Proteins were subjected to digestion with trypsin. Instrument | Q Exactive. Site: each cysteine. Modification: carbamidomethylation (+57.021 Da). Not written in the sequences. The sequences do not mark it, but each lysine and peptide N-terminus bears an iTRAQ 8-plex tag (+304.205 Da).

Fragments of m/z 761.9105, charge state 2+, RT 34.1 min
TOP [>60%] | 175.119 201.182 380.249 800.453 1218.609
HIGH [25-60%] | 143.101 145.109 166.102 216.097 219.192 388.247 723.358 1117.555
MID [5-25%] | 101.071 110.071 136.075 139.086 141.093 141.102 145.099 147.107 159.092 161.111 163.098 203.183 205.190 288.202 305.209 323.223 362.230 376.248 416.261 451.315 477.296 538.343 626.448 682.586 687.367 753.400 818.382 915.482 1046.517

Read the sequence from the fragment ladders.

Precursor at m/z 761.9105 and 2+, hence neutral mass 1521.806 Da.

y-ion series, C-terminus onward, starting at 19.018 (water plus a proton):
y1 175.119: +156.101 = R
y2 288.202: +113.083 = L/I
y3 416.261: +128.059 = Q
y? 687.367: +271.106 = a gap of unknown composition
y? 800.453: +113.086 = L/I
y? 915.482: +115.029 = D
y? 1046.517: +131.035 = M
y? 1117.555: +71.038 = A
From the last y ion to the intact peptide (MH+): 405.26 = T with the terminal +304.21

In the b series, reading runs from the N-terminus and begins at a proton (1.007):
b2 477.296: +476.289 = maybe A + T, after taking off the terminal +304.21; order not shown
b4 723.358: +246.062 = maybe D + M; order not shown

Partial sequence: TAMDL[271.106 Da]QLR. L = Leu or Ile.

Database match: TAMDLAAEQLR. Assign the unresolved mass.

- AAE: calculated 271.117, observed 271.106
The whole peptide comes to 1521.813 Da, against 1521.806 measured.

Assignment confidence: near certain
Annotation: immonium Q 101.071, y1 175.119, y2 288.202, intact tag 305.209, y3 416.261, b2 477.296, y6 687.367, b4 723.358, prec-NH3 2+ 753.400, y7 800.453, y8 915.482, y9 1046.517, y10 1117.555, b9-NH3 1218.609